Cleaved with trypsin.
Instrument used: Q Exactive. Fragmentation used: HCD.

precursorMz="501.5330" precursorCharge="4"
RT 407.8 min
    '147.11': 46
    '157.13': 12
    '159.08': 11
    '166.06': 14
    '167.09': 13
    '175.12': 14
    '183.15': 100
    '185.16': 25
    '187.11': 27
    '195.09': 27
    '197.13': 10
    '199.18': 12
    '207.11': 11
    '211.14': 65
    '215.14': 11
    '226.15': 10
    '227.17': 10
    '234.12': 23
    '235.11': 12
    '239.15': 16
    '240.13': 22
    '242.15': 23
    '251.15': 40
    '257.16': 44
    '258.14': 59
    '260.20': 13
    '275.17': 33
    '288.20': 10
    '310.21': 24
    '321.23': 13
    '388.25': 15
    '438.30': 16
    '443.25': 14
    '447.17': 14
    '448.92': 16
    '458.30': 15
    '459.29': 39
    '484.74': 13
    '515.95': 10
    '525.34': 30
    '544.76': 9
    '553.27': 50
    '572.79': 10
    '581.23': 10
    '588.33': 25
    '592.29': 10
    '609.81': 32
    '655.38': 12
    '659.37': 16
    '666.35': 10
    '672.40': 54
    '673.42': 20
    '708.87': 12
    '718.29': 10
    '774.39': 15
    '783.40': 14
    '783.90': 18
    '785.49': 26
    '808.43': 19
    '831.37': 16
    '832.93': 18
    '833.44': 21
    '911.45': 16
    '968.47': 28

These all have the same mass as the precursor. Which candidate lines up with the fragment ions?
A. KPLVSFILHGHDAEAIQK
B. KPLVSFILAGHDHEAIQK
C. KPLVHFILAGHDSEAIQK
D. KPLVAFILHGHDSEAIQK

KPLVSFILHGHDAEAIQK, option A. The matched b and y ions number 22 for A, 16 for B, 10 for C and 10 for D.

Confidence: 99%
Peak identities: 147.11: y1 | 167.09: int. HG-CO | 187.11: int. VS | 195.09: int. HG | 199.18: int. IL-CO | 207.11: int. SF-CO | 211.14: b4-NH3^2 | 226.15: b2 | 227.17: int. IL | 235.11: int. SF | 242.15: int. IQ | 251.15: int. LH | 257.16: y2-H2O | 258.14: y2-NH3 | 275.17: y2 | 310.21: int. PLV | 321.23: b3-H2O | 388.25: y3 | 438.30: b4 | 447.17: int. HGHD | 448.92: b12^3 | 459.29: y4 | 484.74: y9^2 | 525.34: b5 | 544.76: y10-NH3^2 | 553.27: y10^2 | 588.33: y5 | 609.81: y11^2 | 655.38: b6-NH3 | 659.37: y6 | 666.35: y12^2 | 672.40: b6 | 774.39: y7 | 783.40: y14^2 | 783.90: y14^2+i | 785.49: b7 | 808.43: b15^2 | 832.93: y15^2 | 833.44: y15^2+i | 911.45: y8 | 968.47: y9